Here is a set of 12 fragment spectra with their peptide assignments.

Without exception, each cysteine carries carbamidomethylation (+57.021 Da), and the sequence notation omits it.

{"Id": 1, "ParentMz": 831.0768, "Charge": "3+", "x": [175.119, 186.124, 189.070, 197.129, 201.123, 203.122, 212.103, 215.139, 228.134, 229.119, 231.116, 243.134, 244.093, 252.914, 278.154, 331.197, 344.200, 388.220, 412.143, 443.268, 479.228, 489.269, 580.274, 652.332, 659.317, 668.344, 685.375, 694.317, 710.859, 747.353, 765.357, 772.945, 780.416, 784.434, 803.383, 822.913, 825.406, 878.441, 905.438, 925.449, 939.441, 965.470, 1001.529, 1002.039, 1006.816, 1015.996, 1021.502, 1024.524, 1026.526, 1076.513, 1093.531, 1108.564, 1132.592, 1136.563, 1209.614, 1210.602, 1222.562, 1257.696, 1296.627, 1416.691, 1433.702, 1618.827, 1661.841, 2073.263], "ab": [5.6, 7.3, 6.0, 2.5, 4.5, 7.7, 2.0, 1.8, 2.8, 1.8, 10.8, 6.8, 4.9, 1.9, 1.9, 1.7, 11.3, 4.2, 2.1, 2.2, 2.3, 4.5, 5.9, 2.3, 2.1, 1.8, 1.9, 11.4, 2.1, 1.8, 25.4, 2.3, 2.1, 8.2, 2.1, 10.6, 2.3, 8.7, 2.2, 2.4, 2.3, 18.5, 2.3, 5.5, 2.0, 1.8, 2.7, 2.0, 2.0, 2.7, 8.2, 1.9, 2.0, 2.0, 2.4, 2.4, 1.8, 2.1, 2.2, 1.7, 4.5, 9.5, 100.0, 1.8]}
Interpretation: MVLVQNVLEDQEQSLANTSNMK (near certain)
Theoretical neutral mass: 2490.2094 Da; Cleavages seen: 14 of 21; From protein: Uncharacterized protein (NEMVEDRAFT_v1g205929, A7S2U5)
Matched peaks:
a2	203.122
b2	231.116
y2	278.154
b3	344.200
b4	443.268
y4	479.228
y5	580.274
b6-NH3	668.344
b6	685.375
y6	694.317
y7-H2O	747.353
y7	765.357
b7	784.434
parent-NH3^3+	825.406
y8	878.441
y9	965.470
y10-NH3	1076.513
y10	1093.531
y11	1222.562

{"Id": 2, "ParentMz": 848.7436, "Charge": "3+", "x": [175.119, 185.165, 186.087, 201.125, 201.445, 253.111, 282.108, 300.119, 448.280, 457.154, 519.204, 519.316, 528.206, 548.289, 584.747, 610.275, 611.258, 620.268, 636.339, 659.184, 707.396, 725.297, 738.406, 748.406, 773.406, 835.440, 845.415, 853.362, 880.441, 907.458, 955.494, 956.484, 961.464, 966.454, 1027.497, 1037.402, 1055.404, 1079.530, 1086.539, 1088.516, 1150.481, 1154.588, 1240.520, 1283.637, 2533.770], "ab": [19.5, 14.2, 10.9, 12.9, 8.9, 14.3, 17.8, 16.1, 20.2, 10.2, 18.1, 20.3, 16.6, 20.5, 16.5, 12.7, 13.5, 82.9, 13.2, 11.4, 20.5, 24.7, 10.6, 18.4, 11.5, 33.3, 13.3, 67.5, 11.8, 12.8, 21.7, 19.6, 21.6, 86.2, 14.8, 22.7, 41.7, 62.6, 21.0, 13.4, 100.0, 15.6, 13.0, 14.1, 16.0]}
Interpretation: HWEEDADATLALIILQDQFCR (very likely)
Theoretical neutral mass: 2543.2115 Da; Cleavages seen: 9 of 20; From protein: DUF924-domain-containing protein (NEMVEDRAFT_v1g214160, A7SLK6)
Matched peaks:
y1	175.119
b9-H2O^2+	519.204
b9^2+	528.206
b10^2+	584.747
y4	610.275
b11-H2O^2+	611.258
b11^2+	620.268
y5	725.297
y6	853.362
y7	966.454
b9-H2O	1037.402
b9	1055.404
y8	1079.530
b10-H2O	1150.481

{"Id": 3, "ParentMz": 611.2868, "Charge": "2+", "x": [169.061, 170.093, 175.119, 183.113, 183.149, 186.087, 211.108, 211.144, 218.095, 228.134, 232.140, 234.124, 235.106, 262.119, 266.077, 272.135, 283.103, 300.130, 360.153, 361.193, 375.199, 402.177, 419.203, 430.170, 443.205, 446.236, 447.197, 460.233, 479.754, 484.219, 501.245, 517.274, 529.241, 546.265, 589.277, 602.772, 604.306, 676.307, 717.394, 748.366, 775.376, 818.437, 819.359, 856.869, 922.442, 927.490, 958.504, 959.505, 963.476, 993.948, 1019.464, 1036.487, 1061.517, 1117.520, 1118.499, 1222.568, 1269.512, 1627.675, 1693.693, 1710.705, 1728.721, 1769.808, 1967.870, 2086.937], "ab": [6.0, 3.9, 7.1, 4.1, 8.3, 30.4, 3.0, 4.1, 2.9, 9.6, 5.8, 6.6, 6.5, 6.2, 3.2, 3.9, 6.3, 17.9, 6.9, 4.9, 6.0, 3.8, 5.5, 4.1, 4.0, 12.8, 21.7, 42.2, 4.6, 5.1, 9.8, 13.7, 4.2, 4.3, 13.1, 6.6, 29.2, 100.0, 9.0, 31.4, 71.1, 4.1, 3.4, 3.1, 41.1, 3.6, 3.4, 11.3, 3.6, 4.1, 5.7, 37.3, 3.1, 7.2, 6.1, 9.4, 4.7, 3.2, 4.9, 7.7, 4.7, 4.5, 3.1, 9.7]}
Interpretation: NANFVSEPMGR (near certain)
Theoretical neutral mass: 1220.5608 Da; Cleavages seen: 8 of 10; From protein: Barrier-to-autointegration factor 1 (NEMVEDRAFT_v1g114897, A7SE30)
Matched peaks:
b2-NH3	169.061
y1	175.119
b2	186.087
y2	232.140
int NF-CO	234.124
int NF	262.119
a3	272.135
b3-NH3	283.103
b3	300.130
a4	419.203
b4-NH3	430.170
y4-NH3	443.205
b4	447.197
y4	460.233
b5-NH3	529.241
b5	546.265
y5	589.277
parent-NH3^2+	602.772
y6	676.307
y7	775.376
y8	922.442
y9-NH3	1019.464
y9	1036.487

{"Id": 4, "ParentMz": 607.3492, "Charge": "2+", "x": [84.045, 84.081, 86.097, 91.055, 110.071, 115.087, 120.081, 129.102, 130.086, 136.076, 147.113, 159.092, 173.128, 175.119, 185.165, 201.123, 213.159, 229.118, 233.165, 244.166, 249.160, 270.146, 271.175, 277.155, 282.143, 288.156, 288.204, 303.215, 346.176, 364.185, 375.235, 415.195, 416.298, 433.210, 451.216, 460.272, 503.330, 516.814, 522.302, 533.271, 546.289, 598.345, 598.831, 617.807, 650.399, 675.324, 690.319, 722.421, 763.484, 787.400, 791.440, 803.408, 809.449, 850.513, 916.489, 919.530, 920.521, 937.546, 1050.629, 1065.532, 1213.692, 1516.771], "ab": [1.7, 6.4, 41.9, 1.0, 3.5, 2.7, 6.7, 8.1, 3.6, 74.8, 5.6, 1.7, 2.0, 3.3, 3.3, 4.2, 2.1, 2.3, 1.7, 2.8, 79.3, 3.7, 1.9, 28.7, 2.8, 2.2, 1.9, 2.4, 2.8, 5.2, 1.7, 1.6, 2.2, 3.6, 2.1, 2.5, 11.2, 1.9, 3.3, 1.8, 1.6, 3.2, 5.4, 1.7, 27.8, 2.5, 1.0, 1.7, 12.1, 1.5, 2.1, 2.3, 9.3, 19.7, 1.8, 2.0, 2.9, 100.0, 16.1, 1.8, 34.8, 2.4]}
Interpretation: YLSSLFSLRK (near certain)
Theoretical neutral mass: 1212.6867 Da; Cleavages seen: 9 of 9; From protein: Large ribosomal subunit protein eL6 (NEMVEDRAFT_v1g236919, A7S4S4)
Matched peaks:
imm K-NH3	84.081
imm L/I	86.097
imm F	120.081
y1-H2O	129.102
y1-NH3	130.086
imm Y	136.076
y1	147.113
int LS-CO	173.128
int LS	201.123
a2	249.160
int LSS-H2O	270.146
b2	277.155
int LSS	288.156
y2	303.215
b3-H2O	346.176
b3	364.185
y3	416.298
b4-H2O	433.210
b4	451.216
y8-H2O^2+	460.272
y4	503.330
y9-H2O^2+	516.814
b5-H2O	546.289
parent-H2O^2+	598.345
parent-NH3^2+	598.831
y5	650.399
y6	763.484
y7	850.513
y8-H2O	919.530
y8-NH3	920.521
y8	937.546
y9	1050.629
parent	1213.692

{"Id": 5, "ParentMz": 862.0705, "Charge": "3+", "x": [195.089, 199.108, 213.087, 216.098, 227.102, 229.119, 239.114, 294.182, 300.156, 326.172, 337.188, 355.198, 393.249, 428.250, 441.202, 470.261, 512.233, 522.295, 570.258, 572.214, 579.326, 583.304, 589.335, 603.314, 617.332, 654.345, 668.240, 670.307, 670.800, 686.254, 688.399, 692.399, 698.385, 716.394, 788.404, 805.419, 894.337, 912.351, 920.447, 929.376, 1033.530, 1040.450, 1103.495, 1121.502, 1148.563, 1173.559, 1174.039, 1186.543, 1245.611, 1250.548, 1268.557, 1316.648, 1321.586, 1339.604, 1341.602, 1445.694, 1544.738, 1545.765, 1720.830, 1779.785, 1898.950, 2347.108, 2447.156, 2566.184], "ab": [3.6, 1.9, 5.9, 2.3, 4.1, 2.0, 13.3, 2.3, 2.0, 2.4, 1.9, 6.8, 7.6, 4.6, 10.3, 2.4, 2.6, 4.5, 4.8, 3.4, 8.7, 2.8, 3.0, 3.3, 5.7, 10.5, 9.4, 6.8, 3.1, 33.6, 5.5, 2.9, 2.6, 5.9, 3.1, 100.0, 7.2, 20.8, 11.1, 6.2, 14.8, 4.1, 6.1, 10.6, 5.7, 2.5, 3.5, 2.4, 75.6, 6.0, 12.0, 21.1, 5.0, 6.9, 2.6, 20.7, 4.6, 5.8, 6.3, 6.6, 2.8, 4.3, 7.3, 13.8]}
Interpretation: HTSDMNPEKVEAPDLDPEGSFIR (near certain)
Theoretical neutral mass: 2583.1911 Da; Cleavages seen: 14 of 22
Matched peaks:
int PE-CO	199.108
int PD	213.087
int PE	227.102
int VE	229.119
b2	239.114
int VEA	300.156
int PDL	326.172
int PEK-H2O	337.188
int PEK	355.198
int KVEA	428.250
b10^2+	570.258
b5	572.214
y5	579.326
int PEKVEA	654.345
b6-H2O	668.240
b12^2+	670.307
b6	686.254
y7	805.419
b8-H2O	894.337
b8	912.351
y8	920.447
y9	1033.530
b9	1040.450
b10-H2O	1121.502
y10	1148.563
y21^2+	1173.559
y11	1245.611
b11-H2O	1250.548
b11	1268.557
y12	1316.648
b12-H2O	1321.586
b12	1339.604
y13	1445.694
b16	1779.785
y17	1898.950
y22	2447.156

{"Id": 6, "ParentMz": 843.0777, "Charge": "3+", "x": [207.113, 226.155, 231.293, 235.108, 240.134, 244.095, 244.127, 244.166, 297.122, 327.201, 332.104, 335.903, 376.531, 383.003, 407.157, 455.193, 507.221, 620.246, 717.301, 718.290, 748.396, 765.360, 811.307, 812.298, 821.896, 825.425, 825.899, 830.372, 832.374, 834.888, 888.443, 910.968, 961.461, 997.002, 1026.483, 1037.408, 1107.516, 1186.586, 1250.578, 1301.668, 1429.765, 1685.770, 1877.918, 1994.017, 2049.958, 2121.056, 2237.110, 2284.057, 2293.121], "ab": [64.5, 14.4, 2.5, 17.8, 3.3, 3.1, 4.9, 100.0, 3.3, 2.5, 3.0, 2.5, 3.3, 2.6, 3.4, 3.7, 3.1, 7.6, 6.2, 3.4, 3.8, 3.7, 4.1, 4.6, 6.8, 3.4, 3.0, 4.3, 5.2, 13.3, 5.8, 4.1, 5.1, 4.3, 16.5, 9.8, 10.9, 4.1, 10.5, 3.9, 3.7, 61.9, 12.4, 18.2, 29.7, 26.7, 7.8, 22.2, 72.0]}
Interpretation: AYGDGATALYDKVEIKQESEDPK (very likely)
Theoretical neutral mass: 2526.2126 Da; Cleavages seen: 8 of 22; From protein: ATP synthase subunit gamma (NEMVEDRAFT_v1g239595, A7RNI6)
Matched peaks:
a2	207.113
y2-H2O	226.155
b2	235.108
int DGA	244.095
int DK	244.127
y2	244.166
b4	407.157
y7	832.374
y15^2+	910.968
y17^2+	997.002
y11	1301.668
y12	1429.765
y19	2121.056
b21	2284.057
y21	2293.121

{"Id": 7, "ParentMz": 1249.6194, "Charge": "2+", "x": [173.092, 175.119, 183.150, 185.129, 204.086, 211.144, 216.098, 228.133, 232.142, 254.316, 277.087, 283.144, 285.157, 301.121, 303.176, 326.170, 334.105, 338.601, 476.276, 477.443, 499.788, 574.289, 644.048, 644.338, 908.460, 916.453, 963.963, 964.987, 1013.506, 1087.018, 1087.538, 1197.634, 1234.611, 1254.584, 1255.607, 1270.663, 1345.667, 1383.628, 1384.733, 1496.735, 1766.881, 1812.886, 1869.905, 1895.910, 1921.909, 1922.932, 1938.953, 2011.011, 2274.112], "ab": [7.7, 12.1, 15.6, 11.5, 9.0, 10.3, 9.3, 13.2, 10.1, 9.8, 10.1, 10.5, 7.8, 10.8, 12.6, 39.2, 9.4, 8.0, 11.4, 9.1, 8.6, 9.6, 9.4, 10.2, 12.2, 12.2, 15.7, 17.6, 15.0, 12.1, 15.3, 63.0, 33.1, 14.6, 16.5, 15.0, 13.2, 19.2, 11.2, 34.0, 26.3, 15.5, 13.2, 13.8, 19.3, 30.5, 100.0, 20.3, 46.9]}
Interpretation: ALLEM[Oxidation]LDSLIESGTDDSLLYAGR (very likely)
Theoretical neutral mass: 2497.2258 Da; Cleavages seen: 8 of 22; From protein: Polyadenylate-binding protein-interacting protein 1 (NEMVEDRAFT_v1g241323, A7RXB2)
Matched peaks:
y1	175.119
b2	185.129
y2	232.142
y3	303.176
b5	574.289
y12	1254.584
y13	1383.628
y14	1496.735

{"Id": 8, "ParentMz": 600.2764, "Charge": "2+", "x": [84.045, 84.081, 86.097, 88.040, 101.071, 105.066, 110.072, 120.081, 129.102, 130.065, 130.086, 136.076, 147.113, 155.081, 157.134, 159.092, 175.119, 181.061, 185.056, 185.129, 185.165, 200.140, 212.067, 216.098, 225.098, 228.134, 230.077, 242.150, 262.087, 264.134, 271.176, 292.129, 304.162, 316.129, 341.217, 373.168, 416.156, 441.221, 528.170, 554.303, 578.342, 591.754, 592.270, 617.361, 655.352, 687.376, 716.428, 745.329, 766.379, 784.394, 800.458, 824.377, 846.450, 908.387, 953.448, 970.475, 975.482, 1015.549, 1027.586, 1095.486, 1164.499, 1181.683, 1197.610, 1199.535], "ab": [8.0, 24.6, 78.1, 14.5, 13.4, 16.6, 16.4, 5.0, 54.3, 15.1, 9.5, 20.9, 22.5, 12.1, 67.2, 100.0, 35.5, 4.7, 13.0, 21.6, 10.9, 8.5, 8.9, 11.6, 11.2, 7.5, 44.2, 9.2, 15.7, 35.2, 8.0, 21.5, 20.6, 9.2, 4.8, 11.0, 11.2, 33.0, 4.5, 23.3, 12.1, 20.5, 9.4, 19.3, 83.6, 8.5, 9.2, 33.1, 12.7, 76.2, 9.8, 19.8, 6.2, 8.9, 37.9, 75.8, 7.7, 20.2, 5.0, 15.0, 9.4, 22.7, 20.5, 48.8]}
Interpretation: DNWETLHER (near certain)
Theoretical neutral mass: 1198.5367 Da; Cleavages seen: 7 of 8; From protein: Aminopeptidase (NEMVEDRAFT_v1g240852, A7RUV9)
Matched peaks:
imm E-H2O	84.045
imm L/I	86.097
a1	88.040
imm H	110.072
imm W	159.092
y1	175.119
b2-H2O	212.067
b2	230.077
y2	304.162
int WE	316.129
b3	416.156
y3	441.221
b4-NH3	528.170
y4	554.303
y5	655.352
y6-H2O	766.379
y6	784.394
y7-NH3	953.448
y7	970.475

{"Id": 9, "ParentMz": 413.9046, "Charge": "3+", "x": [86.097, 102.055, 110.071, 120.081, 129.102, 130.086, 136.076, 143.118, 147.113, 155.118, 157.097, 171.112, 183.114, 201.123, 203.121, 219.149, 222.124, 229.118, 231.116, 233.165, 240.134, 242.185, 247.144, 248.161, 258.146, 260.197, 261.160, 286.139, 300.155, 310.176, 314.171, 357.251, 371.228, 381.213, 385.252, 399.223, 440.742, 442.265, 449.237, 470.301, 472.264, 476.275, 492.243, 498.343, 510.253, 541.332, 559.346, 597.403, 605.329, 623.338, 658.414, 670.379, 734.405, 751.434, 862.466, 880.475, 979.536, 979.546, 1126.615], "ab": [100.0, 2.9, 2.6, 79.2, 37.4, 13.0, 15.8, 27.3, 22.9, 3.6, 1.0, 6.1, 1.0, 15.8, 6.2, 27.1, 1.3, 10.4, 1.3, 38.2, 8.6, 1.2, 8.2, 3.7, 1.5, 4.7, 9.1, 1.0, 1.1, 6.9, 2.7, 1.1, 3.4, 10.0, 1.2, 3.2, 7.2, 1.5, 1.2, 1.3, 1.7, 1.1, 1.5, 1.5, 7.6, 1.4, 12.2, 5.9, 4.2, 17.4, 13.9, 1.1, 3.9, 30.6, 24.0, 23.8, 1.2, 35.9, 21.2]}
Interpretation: LFVEKLEAYK (near certain)
Theoretical neutral mass: 1238.6911 Da; Cleavages seen: 9 of 9; From protein: ATP synthase-coupling factor 6, mitochondrial (NEMVEDRAFT_v1g248032, A7SY16)
Matched peaks:
imm L/I	86.097
imm E	102.055
imm F	120.081
y1-H2O	129.102
y1-NH3	130.086
imm Y	136.076
y1	147.113
int VE-CO	201.123
int FV-CO	219.149
int VE	229.118
a2	233.165
int EK-H2O	240.134
int KL	242.185
int FV	247.144
int EK	258.146
b2	261.160
y2	310.176
int LEA	314.171
int EKL	371.228
y3	381.213
y7^2+	440.742
int KLEA	442.265
y4-H2O	492.243
y4	510.253
y5-H2O	605.329
y5	623.338
y6-NH3	734.405
y6	751.434
y7-H2O	862.466
y7	880.475
y8	979.546
y9	1126.615

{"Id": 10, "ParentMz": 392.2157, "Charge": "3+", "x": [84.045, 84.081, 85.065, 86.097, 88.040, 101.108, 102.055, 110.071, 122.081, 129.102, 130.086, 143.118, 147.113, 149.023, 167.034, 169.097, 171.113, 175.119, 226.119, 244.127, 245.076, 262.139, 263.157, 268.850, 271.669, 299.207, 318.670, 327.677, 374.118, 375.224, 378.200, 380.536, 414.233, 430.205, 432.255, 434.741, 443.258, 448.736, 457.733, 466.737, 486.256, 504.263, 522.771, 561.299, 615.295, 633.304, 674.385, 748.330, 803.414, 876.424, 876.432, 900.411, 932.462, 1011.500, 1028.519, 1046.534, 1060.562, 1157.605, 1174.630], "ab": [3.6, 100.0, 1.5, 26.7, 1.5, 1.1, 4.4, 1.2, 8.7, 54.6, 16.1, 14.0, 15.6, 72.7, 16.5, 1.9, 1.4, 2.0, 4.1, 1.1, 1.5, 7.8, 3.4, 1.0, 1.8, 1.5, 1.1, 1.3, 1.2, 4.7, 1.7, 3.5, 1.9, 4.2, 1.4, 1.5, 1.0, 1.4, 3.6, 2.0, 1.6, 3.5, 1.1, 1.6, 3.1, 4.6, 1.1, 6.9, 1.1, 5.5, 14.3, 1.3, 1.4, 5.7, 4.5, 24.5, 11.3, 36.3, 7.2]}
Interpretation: KGIKDEELDK (near certain)
Theoretical neutral mass: 1173.6241 Da; Cleavages seen: 8 of 9; From protein: Uncharacterized protein (NEMVEDRAFT_v1g248130, A7SYQ0)
Matched peaks:
imm E-H2O	84.045
imm K-NH3	84.081
imm L/I	86.097
imm D	88.040
a1	101.108
imm E	102.055
y1-H2O	129.102
y1-NH3	130.086
y1	147.113
b2-NH3	169.097
y2-H2O	244.127
y2	262.139
b5-NH3^2+	263.157
b5^2+	271.669
b3	299.207
b6-NH3^2+	327.677
int DEE	374.118
y3	375.224
int GIKD	414.233
y7-NH3^2+	430.205
b8-NH3^2+	448.736
y4-H2O	486.256
y4	504.263
y5-H2O	615.295
y5	633.304
y6	748.330
y7	876.432
b9-NH3	1011.500
b9	1028.519
y9	1046.534
parent	1174.630

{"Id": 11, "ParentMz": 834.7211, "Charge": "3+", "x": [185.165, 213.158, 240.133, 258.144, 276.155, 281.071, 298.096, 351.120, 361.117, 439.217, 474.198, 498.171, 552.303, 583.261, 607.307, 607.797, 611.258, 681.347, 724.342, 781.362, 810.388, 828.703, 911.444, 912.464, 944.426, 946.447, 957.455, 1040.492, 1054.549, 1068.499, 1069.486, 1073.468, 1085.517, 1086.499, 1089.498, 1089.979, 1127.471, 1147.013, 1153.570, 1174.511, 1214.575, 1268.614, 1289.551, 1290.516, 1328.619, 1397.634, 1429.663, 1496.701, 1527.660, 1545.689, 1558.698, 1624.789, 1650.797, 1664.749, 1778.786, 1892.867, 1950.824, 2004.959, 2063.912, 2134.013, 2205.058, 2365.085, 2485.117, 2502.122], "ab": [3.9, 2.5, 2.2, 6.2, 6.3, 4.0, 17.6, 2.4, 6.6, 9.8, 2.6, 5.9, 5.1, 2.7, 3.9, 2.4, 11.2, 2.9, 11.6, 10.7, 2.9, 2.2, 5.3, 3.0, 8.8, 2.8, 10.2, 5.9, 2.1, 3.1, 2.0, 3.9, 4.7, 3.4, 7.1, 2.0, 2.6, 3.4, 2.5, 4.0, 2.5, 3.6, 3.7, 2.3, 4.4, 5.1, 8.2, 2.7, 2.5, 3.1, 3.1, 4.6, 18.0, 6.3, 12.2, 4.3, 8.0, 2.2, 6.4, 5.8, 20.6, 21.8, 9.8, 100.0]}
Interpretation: HCAEILGYETDKQFEELYEK (near certain)
Theoretical neutral mass: 2501.1421 Da; Cleavages seen: 18 of 19
Matched peaks:
y2-H2O	258.144
y2	276.155
b2	298.096
b3-H2O	351.120
int CAE	361.117
y3	439.217
int CAEI	474.198
b4	498.171
y4	552.303
a5	583.261
y9^2+	607.307
b5	611.258
y5	681.347
b6	724.342
b7	781.362
y6	810.388
parent-H2O^3+	828.703
b8	944.426
y15^2+	946.447
y7	957.455
y8-NH3	1068.499
b9	1073.468
y8	1085.517
b10	1174.511
b11	1289.551
y10	1328.619
y11	1429.663
b13-H2O	1527.660
b13	1545.689
y12	1558.698
y14	1778.786
b16	1950.824
y16	2004.959
b17	2063.912
y17	2134.013
y18	2205.058
y19	2365.085

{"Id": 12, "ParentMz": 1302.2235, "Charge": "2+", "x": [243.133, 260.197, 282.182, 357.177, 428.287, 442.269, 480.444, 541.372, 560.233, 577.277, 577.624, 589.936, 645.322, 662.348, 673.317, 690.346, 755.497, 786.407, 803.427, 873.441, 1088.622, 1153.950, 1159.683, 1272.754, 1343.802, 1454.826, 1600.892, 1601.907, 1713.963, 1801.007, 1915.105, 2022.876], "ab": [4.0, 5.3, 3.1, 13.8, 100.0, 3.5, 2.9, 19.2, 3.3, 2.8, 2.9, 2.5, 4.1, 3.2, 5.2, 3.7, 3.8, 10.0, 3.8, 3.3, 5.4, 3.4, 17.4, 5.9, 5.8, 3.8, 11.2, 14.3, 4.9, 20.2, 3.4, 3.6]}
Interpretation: IENIGYLSIEQALADFATLIPALK (near certain)
Theoretical neutral mass: 2602.4258 Da; Cleavages seen: 14 of 23
Matched peaks:
b2	243.133
y2	260.197
int IPA	282.182
b3	357.177
y4	428.287
y5	541.372
a6	662.348
b6-NH3	673.317
b6	690.346
y7	755.497
b7-NH3	786.407
b7	803.427
b8-NH3	873.441
y10	1088.622
y11	1159.683
y12	1272.754
y13	1343.802
y14-NH3	1454.826
y15	1600.892
y15 M+1	1601.907
y16	1713.963
y17	1801.007

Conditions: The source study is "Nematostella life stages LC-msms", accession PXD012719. Taxonomy: Nematostella vectensis. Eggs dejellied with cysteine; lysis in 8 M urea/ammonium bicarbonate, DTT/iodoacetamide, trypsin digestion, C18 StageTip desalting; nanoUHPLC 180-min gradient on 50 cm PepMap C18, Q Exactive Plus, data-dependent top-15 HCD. The peptides result from digestion with trypsin. Multiply charged fragments may be listed at their singly charged m/z, since the data were charge-deconvoluted.